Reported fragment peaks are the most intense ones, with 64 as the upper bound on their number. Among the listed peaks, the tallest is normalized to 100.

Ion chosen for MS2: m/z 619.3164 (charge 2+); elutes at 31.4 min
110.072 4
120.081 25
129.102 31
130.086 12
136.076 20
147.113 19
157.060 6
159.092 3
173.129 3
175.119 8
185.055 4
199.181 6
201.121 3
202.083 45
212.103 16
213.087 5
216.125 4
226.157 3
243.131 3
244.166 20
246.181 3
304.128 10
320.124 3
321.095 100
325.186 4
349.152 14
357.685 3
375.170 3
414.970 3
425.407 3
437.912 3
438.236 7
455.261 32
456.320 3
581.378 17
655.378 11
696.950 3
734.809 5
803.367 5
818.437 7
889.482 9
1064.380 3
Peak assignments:
120.081 Imm-F
129.102 y1-H2O
130.086 y1-NH3
136.076 Imm-Y
147.113 y1
185.055 b2-NH3
202.083 b2
212.103 int PN
226.157 y2-H2O
244.166 y2
325.186 int LPN
349.152 b3
438.236 y4-NH3
455.261 y4
655.378 y6
818.437 y7
889.482 y8
Peptide call: SNFAYSLPNPK (confidence 99%)
Modifications: none
Monoisotopic mass: 1236.6139 Da
Error: +3.5 ppm

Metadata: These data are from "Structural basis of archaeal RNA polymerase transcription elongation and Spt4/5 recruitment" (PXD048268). Sample: Pyrococcus furiosus. Recorded for this sample: material: His-tag affinity eluate from cell lysate; genotype: His-tagged rpoD (RNA polymerase subunit D); treatment: pulldown bait: His-tagged RNA polymerase; time: 12 hours growth; medium: half-strength SME with yeast extract, peptone, pyruvate; setting: 95 °C, anaerobic. Protein digestion was performed with trypsin. MS/MS acquired on Q Exactive HF.